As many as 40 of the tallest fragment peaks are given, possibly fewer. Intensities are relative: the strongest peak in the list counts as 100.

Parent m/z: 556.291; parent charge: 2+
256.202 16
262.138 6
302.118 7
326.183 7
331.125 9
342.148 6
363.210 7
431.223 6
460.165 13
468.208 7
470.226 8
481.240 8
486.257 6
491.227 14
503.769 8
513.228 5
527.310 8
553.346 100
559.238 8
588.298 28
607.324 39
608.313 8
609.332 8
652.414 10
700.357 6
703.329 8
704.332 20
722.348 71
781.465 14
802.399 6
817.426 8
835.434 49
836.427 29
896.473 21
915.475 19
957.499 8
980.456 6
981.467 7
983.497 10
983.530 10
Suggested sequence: (cam)-ASDEVPLAPR (prob. 0.85)
Modified residues: carbamidomethylation on the N-terminus
Molecular formula: C47H78N14O17
Calculated mass: 1110.5669 Da
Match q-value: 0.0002
Source protein: Adenosine 3'-phospho 5'-phosphosulfate transporter 1 (SLC35B2, Q8TB61)
Residues: 88-97
Neutral mass: 1110.567 Da
Peak identities: 326.183 = y3-NH3, 331.125 = b3, 460.165 = b4, 553.346 = y5, 559.238 = b5, 652.414 = y6, 781.465 = y7, 896.473 = y8, 983.530 = y9

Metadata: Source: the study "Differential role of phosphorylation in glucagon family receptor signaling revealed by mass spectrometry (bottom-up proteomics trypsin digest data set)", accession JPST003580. In terms of species, the sample is from Homo sapiens. Experimental condition: strain: FreeStyle 293-F; material: cells; treatment: glucagon (1-29); dose: 1 µM; time: 10 min. Proteins were cut into peptides with trypsin.